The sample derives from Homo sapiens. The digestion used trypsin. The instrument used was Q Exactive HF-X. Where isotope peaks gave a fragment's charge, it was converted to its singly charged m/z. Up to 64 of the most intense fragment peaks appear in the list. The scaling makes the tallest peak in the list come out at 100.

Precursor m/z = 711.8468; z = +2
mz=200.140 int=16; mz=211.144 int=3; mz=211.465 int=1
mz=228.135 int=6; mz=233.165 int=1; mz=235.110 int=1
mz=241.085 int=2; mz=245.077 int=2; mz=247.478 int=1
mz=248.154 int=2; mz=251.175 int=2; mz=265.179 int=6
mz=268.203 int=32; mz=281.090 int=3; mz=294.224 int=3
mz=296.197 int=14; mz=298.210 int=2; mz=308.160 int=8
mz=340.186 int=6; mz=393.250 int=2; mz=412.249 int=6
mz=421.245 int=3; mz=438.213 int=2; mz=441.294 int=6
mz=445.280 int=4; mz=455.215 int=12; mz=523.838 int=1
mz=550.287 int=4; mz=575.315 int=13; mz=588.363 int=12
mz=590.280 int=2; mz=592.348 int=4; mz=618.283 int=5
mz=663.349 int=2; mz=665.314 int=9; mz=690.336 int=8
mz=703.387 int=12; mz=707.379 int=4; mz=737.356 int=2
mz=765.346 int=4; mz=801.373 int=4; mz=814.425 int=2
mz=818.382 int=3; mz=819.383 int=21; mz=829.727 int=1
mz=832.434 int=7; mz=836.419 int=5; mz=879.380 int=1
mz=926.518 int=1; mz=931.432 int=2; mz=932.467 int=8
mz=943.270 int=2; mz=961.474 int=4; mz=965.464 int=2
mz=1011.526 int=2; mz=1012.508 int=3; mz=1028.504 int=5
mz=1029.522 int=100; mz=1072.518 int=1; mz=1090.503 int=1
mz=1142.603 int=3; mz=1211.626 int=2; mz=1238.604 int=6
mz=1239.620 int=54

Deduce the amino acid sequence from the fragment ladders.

The precursor ion (m/z 711.8468, charge 2+) has a neutral mass of 1421.679 Da.

y ladder (C-terminus first), start = water + proton (19.018):
y(n) 265.179: +246.161 = a gap of unknown composition
y(n) 412.249: +147.070 = F
y(n) 575.315: +163.066 = Y
y(n) 690.336: +115.021 = D
y(n) 819.383: +129.047 = E
y(n) 932.467: +113.084 = L/I
y(n) 1029.522: +97.055 = P
y(n) 1142.603: +113.081 = L/I
End of the y ladder to MH+: 280.08 = a gap of unknown composition

What the steps support is [gap 280.08]LPLEDYF[gap 246.161]; they leave the rest open. Leu and Ile weigh the same, so both are written L.

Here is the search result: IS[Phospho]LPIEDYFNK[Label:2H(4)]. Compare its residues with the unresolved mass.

280.08 = IS[Phospho] (calculated 280.082)
246.161 = NK[Label:2H(4)] (calculated 246.163)
Total: 1421.678 Da calculated, 1421.679 Da from the precursor.

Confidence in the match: almost certain
Explained peaks:
mz,ion
265.179,y2
412.249,y3
575.315,y4
690.336,y5
819.383,y6
932.467,y7
1029.522,y8
1142.603,y9
281.090,b2
248.154,y2-NH3
801.373,y6-H2O
1211.626,y10-H3PO4
296.197,b3-H3PO4
393.250,b4-H3PO4
211.144,int. LP
245.077,int. ED
340.186,int. PIE
455.215,int. PIED
618.283,int. PIEDY
765.346,int. PIEDYF